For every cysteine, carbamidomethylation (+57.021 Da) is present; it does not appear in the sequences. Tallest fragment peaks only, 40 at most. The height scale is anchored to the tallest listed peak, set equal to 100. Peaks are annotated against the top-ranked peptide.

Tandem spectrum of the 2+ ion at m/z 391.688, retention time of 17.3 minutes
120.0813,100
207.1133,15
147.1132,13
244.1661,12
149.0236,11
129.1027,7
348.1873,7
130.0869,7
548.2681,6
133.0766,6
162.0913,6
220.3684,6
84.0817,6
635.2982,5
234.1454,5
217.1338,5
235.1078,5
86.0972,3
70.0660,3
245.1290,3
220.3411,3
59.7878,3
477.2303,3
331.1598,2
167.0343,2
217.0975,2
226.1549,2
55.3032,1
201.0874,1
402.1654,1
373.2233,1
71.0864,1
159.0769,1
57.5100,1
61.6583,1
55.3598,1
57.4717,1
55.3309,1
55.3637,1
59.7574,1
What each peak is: 147.1132 y1 +K | 234.1454 y2 +S | 348.1873 y3 +N | 477.2303 y4 +E | 548.2681 y5 +A | 635.2982 y6 +S | 235.1078 b2 +FS | 129.1027 y1-H2O | 130.0869 y1-NH3 | 331.1598 y3-NH3 | 217.0975 b2-H2O | 207.1133 a2 | 159.0769 internal SA | 201.0874 internal AE | 402.1654 internal SAEN | 84.0817 Imm-K-NH3 | 120.0813 Imm-F
Sequence: FSAENSK
Probability correct: 0.99
Modifications: none
Chemical formula: C33H51N9O13
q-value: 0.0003
Source protein: Salivary glue protein Sgs-5 (Sgs5, P07701)
Stretches of unproven order: none

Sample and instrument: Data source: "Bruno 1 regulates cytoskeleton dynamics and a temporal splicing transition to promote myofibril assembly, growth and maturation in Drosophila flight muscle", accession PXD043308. This sample is of Drosophila melanogaster origin. Conditions of this sample: material: flight muscle. Cleaved with trypsin. Instrument: Q Exactive HF; fragmentation: HCD.